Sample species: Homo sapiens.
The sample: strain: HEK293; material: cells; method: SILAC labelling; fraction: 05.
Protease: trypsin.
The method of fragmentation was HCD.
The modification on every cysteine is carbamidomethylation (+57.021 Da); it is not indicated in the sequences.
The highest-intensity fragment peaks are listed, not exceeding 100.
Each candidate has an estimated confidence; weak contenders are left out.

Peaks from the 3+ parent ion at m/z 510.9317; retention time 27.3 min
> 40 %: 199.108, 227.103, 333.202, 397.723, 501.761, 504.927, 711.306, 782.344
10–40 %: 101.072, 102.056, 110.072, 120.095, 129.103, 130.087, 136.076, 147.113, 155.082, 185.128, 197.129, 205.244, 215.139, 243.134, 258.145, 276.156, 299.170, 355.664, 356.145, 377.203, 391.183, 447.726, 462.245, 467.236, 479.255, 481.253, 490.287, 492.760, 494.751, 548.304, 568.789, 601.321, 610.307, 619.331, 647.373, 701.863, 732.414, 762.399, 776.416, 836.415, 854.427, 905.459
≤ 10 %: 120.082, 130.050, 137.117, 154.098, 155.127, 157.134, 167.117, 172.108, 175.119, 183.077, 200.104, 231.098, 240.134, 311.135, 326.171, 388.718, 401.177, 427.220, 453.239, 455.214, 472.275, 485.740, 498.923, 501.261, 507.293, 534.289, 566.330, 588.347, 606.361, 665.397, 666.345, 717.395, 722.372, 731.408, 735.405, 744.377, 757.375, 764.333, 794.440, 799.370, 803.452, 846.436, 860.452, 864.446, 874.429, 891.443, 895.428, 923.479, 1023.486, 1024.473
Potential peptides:
#1 QAQREDALELTEK, probability 99%
Modifications: none
Calculated monoisotopic mass: 1529.7686 Da
Mass error: +3.1 ppm
Protein: Nucleolar protein 14 (NOP14, P78316)
Protein positions: 208-220
Species: Homo sapiens
Labelled peaks: a1 101.07, immonium E 102.06, y1-H2O 129.10, y1-NH3 130.09, y1 147.11, a2 172.11, b2-NH3 183.08, b2 200.10, y2-H2O 258.15, y2 276.16, b3-NH3 311.14, b6-H2O(2+) 355.66, y3 377.20, b7-H2O(2+) 391.18, RED internal 401.18, b8-H2O(2+) 447.73, b4-NH3 467.24, y4-H2O 472.28, y4 490.29, p-H2O(3+) 504.93, b10-H2O(2+) 568.79, y5-H2O 601.32, y5 619.33, y11(2+) 666.35, y12(2+) 701.86, b6-NH3 711.31, y6 732.41, b7-NH3 782.34, b7 799.37, y7 803.45, b8-NH3 895.43, b9-H2O 1023.49, b9-NH3 1024.47